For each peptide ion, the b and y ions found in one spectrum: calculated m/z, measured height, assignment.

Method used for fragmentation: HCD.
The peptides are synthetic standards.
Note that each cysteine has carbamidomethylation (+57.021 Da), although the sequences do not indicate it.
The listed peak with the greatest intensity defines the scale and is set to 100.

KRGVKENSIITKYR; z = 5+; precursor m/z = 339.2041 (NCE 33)
Masse 175.12, Int. 100 [y1]
Masse 233.64, Int. 2 [y3++]
Masse 284.17, Int. 10 [y4++]
Masse 285.20, Int. 7 [b5++]
Masse 285.20, Int. 7 [b2]
Masse 338.18, Int. 91 [y2]
Masse 340.71, Int. 20 [y5++]
Masse 406.74, Int. 2 [b7++]
Masse 440.77, Int. 3 [y7++]
Masse 450.26, Int. 19 [b8++]
Masse 466.28, Int. 47 [y3]
Masse 506.80, Int. 6 [b9++]
Masse 563.34, Int. 3 [b10++]
Masse 567.32, Int. 65 [y4]
Masse 680.41, Int. 17 [y5]

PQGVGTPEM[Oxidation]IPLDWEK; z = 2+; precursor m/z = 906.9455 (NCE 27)
Masse 147.11, Int. 21 [y1]
Masse 226.12, Int. 73 [b2]
Masse 276.16, Int. 12 [y2]
Masse 283.14, Int. 49 [b3]
Masse 382.21, Int. 66 [b4]
Masse 439.23, Int. 7 [b5]
Masse 462.23, Int. 36 [y3]
Masse 524.26, Int. 4 [y8++]
Masse 540.28, Int. 49 [b6]
Masse 577.26, Int. 17 [y4]
Masse 637.31, Int. 7 [y10++]
Masse 766.37, Int. 5 [b8]
Masse 787.40, Int. 100 [y6]
Masse 794.39, Int. 5 [y14++]
Masse 858.42, Int. 9 [y15++]
Masse 900.48, Int. 11 [y7]
Masse 913.41, Int. 5 [b9]
Masse 1026.49, Int. 30 [b10]
Masse 1047.52, Int. 7 [y8]
Masse 1273.61, Int. 77 [y10]
Masse 1351.66, Int. 14 [b13]
Masse 1374.66, Int. 9 [y11]
Masse 1431.68, Int. 38 [y12]
Masse 1587.77, Int. 19 [y14]

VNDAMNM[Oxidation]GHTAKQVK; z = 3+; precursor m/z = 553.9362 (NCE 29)
Masse 147.11, Int. 3 [y1]
Masse 214.12, Int. 22 [b2]
Masse 246.18, Int. 4 [y2]
Masse 329.15, Int. 12 [b3]
Masse 337.71, Int. 1 [y6++]
Masse 374.24, Int. 3 [y3]
Masse 400.18, Int. 3 [b4]
Masse 406.24, Int. 1 [y7++]
Masse 434.75, Int. 2 [y8++]
Masse 502.33, Int. 2 [y4]
Masse 508.27, Int. 4 [y9++]
Masse 531.22, Int. 1 [b5]
Masse 565.29, Int. 26 [y10++]
Masse 573.37, Int. 2 [y5]
Masse 630.81, Int. 47 [y11++]
Masse 645.27, Int. 1 [b6]
Masse 666.33, Int. 41 [y12++]
Masse 674.42, Int. 4 [y6]
Masse 707.81, Int. 4 [b13++]
Masse 723.85, Int. 100 [y13++]
Masse 757.35, Int. 1 [b14++]
Masse 780.87, Int. 76 [y14++]
Masse 811.48, Int. 2 [y7]
Masse 868.50, Int. 4 [y8]
Masse 1015.54, Int. 1 [y9]
Masse 1129.58, Int. 1 [y10]
Masse 1260.62, Int. 1 [y11]